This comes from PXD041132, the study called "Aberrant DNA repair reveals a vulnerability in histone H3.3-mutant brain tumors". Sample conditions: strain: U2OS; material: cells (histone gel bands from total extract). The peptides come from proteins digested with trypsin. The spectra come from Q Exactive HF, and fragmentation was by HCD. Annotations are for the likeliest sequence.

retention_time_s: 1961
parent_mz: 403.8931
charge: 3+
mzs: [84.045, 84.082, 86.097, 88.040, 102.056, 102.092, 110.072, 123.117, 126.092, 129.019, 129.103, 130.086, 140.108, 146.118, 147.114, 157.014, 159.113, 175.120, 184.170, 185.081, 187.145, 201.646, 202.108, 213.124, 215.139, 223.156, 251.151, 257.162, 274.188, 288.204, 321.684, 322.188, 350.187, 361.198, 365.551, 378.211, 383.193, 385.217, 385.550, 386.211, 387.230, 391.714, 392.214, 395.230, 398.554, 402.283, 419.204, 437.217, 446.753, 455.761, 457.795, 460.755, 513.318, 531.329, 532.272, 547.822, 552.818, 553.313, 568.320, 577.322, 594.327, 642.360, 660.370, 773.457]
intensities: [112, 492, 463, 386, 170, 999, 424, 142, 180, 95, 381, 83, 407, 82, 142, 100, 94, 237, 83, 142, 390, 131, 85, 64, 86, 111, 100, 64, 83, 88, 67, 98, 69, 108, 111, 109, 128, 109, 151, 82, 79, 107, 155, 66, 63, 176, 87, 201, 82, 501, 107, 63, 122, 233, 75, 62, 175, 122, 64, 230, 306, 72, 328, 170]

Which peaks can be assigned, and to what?
ion	m/z
y1	147.114
y3	402.283
y3(2+)	201.646
y4	531.329
y5	660.370
y6	773.457
y6(2+)	387.230
y7(2+)	455.761
y8(2+)	547.822
y8(3+)	365.551
b3	437.217
y1-H2O	129.103
y1-NH3	130.086
y4-H2O	513.318
y4-H2O(2+)	257.162
y5-H2O	642.360
y5-H2O(2+)	321.684
y7-H2O(2+)	446.753
b3-H2O	419.204
a1	88.040
immonium E-H2O	84.045
immonium K-NH3	84.082
immonium L/I	86.097
immonium E	102.056
immonium H	110.072

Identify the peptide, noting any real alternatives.
DK[+56.0262]HIEEVRK 90%